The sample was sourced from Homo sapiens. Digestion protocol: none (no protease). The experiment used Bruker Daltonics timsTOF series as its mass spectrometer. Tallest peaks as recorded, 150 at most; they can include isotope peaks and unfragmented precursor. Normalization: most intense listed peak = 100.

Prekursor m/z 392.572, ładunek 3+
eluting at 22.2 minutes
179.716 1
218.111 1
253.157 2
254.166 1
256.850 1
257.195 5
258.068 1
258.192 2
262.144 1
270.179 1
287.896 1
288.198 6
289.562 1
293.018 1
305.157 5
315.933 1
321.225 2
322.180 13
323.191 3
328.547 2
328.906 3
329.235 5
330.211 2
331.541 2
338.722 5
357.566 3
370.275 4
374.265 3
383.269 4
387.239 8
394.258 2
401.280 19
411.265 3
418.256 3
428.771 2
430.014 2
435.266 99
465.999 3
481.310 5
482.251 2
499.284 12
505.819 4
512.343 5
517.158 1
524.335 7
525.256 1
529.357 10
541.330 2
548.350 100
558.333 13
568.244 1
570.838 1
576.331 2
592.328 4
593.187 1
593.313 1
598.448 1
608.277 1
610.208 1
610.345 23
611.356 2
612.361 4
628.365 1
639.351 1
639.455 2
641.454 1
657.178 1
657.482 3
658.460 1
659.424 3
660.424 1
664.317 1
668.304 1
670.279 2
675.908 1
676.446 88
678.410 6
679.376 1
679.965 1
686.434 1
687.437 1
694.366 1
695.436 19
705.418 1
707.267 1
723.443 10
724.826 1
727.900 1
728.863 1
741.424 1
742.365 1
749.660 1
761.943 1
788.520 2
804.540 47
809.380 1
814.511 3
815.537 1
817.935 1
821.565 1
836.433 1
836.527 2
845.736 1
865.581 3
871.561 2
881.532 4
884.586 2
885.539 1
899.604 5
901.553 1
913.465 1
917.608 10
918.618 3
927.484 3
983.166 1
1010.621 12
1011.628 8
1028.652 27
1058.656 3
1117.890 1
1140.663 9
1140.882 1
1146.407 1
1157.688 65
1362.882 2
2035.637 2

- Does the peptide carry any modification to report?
  No, nothing to report.

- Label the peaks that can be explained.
  m/z 322.180: y2 +RF
m/z 435.266: y3 +I
m/z 548.350: y4 +I
m/z 676.446: y5 +K
m/z 338.722: y5^2
m/z 804.540: y6 +K
m/z 917.608: y7 +I
m/z 628.365: b5
m/z 741.424: b6 +I
m/z 1010.621: b8 +IR
m/z 505.819: b8^2
m/z 305.157: y2-17
m/z 418.256: y3-17
m/z 659.424: y5-17
m/z 330.211: y5-17^2
m/z 394.258: y6-17^2
m/z 1028.652: y8-18
m/z 482.251: b4-18
m/z 610.345: b5-18
m/z 611.356: b5-17
m/z 723.443: b6-18
m/z 836.527: b7-18
m/z 257.195: internal KK
m/z 370.275: internal IKK
m/z 383.269: internal IIR
m/z 660.424: y5-17 M+1
m/z 918.618: y7 M+1
m/z 1011.628: b8 M+1

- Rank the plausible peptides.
  EEIKKIIRF
Estimated probability: 99%

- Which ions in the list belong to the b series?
  b5, b6 and b8.

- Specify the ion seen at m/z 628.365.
  Peak m/z 628.365 -> b5: the first 5 residues (EEIKK), charge 1+.

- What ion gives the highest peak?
  m/z 548.350 is labelled y4, which refers to the last 4 residues (IIRF), charge 1+.